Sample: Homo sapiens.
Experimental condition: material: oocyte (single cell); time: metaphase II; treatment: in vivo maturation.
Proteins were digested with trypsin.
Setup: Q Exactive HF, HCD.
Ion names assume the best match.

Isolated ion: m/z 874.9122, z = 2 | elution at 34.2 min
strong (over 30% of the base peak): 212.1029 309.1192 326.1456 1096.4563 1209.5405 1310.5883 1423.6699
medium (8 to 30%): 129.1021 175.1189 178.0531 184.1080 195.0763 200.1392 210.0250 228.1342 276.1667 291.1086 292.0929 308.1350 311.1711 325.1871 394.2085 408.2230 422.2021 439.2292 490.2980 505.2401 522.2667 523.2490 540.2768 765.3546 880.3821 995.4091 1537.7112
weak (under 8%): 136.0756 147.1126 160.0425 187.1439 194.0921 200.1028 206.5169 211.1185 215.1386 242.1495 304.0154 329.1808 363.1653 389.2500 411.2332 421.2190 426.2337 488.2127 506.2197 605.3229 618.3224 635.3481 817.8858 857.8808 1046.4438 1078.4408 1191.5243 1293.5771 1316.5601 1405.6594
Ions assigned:
- y1 +R, 175.1189
- y2 +T, 276.1667
- y3 +I, 389.2500
- y4 +T, 490.2980
- y5 +D, 605.3229
- y6 +C(cam), 765.3546
- y7 +D, 880.3821
- y8 +D, 995.4091
- y9 +T, 1096.4563
- y10 +I, 1209.5405
- y11 +T, 1310.5883
- y12 +L, 1423.6699
- y13 +N, 1537.7112
- y14²⁺ +P, 817.8858
- b2 +NP, 212.1029
- b3 +N, 326.1456
- b4 +L, 439.2292
- b5 +T, 540.2768
- y9-H2O, 1078.4408
- y10-H2O, 1191.5243
- y12-H2O, 1405.6594
- b2-H2O, 194.0921
- b2-NH3, 195.0763
- b3-H2O, 308.1350
- b3-NH3, 309.1192
- b4-H2O, 421.2190
- b4-NH3, 422.2021
- b5-H2O, 522.2667
- b5-NH3, 523.2490
- b6-H2O, 635.3481
- a2, 184.1080
- a4, 411.2332
- internal LT-CO, 187.1439
- internal NL-CO, 200.1392
- internal LT, 215.1386
- internal NL, 228.1342
- internal NLT-H2O, 311.1711
- internal PNL, 325.1871
- internal NLT, 329.1808
- internal PNLT, 426.2337
Peptide candidates:
- NPNLTITDDC(cam)DTITR, 99%
Mods: carbamidomethylation on C10; Formula: C70H117N21O29S; Monoisotopic mass: 1747.8047 Da; Explained intensity: 80%; Bond coverage: 14 of 14; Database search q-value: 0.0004; Protein match: NACHT, LRR and PYD domains-containing protein 4 (NLRP4, Q96MN2); Residues: 977-991; Taxon: Homo sapiens; Precursor neutral mass: 1747.810 Da; Order not fixed by the main ion series: none